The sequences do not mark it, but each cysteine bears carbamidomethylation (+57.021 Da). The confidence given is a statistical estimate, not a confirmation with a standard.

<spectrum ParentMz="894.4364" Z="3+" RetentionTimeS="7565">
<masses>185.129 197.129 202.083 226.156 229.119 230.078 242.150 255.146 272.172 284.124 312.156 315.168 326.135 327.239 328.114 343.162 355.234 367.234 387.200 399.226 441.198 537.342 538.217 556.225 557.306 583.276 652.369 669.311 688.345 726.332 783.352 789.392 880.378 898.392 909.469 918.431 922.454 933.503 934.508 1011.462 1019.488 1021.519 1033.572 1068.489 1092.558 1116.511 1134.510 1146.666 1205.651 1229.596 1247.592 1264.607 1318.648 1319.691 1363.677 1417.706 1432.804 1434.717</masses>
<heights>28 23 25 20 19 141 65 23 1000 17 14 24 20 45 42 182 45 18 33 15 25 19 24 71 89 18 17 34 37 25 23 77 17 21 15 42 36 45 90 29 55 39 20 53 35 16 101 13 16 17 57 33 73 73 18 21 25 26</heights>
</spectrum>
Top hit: NDLPDDLDLGPVVAIDTETMGLDPR (99%)
PTMs: none
Formula: C114H185N29O43S
Theoretical neutral mass: 2680.2902 Da
Precursor error: -1.0 ppm
Bonds covered: 17 of 24
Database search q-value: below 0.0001
Residues whose order the peaks leave open: N1-D2, P4-L7, P11-V12, G21-L22, P24-R25
Interpreted peaks:
- y_2 +PR, 272.17
- y_3 +D, 387.20
- y_5 +GL, 557.31
- y_6 +M, 688.35
- y_7 +T, 789.39
- y_8 +E, 918.43
- y_9 +T, 1019.49
- y_10 +D, 1134.51
- y_11 +I, 1247.59
- y_12 +A, 1318.65
- y_13 +V, 1417.71
- b_2 +ND, 230.08
- b_3 +L, 343.16
- b_7, 783.35
- b_8 +D, 898.39
- b_9 +L, 1011.46
- b_10 +G, 1068.49
- b_12 +PV, 1264.61
- b_13 +V, 1363.68
- b_14 +A, 1434.72
- y_2-NH3, 255.15
- y_10-H2O, 1116.51
- y_11-H2O, 1229.60
- b_3-NH3, 326.14
- b_5-NH3, 538.22
- b_8-H2O, 880.38
- a_2, 202.08
- a_3, 315.17
- internal AI, 185.13
- internal PV, 197.13
- internal DL, 229.12
- internal PDD, 328.11
- internal LGPV, 367.23
- internal LDLG, 399.23
- internal DLPD, 441.20
- internal PDDLD, 556.23
- internal PDDLDL, 669.31

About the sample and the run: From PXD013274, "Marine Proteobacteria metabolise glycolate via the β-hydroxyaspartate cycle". In terms of species, the sample is from Paracoccus denitrificans PD1222. Recorded for this sample: strain: PD1222; material: cells; time: mid-exponential phase; extract: SDS lysate, tryptic peptides (SP3). The protein sample was treated with trypsin for digestion. Instrument used: Q Exactive.